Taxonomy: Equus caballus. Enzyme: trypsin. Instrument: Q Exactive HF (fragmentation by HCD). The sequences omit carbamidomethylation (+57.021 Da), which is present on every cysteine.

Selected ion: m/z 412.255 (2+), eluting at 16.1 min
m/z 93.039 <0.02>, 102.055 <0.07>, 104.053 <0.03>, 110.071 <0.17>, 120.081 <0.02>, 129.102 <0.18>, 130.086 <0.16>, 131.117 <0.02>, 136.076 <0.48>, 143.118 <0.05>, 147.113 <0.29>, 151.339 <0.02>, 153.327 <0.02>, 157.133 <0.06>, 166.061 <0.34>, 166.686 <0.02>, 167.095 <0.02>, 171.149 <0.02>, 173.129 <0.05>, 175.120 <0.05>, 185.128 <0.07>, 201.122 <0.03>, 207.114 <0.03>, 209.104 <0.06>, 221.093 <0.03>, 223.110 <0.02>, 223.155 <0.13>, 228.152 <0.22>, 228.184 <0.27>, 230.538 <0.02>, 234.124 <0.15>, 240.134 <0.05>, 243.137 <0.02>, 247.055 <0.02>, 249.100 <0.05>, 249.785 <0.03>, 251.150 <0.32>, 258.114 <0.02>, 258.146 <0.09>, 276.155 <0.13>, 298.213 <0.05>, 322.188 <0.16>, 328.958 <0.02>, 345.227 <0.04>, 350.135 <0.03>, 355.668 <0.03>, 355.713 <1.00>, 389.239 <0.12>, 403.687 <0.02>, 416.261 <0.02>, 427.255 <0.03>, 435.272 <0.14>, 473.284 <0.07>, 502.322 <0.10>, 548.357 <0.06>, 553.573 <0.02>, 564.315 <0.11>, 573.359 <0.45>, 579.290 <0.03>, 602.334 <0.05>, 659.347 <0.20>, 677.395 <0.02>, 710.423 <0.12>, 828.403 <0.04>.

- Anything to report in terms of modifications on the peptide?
  No, there is none to report.

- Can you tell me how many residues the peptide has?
  7 amino acid residues.

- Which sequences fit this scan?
  IHAILEK - 99%

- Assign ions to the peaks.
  [(147.113, "y1"), (276.155, "y2"), (389.239, "y3"), (502.322, "y4"), (573.359, "y5"), (710.423, "y6"), (355.713, "y6++"), (251.150, "b2"), (322.188, "b3"), (435.272, "b4"), (548.357, "b5"), (677.395, "b6"), (129.102, "y1-H2O"), (130.086, "y1-NH3"), (258.146, "y2-H2O"), (223.155, "a2"), (157.133, "int(AI-CO)"), (185.128, "int(AI)"), (209.104, "int(HA)"), (298.213, "int(AIL)"), (427.255, "int(AILE)"), (102.055, "immonium E"), (110.071, "immonium H")]

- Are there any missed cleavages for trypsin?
  No missed sites.

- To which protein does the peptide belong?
  Aquaporin-3 (AQP7, A0A9L0QZ63), residues 25 to 31.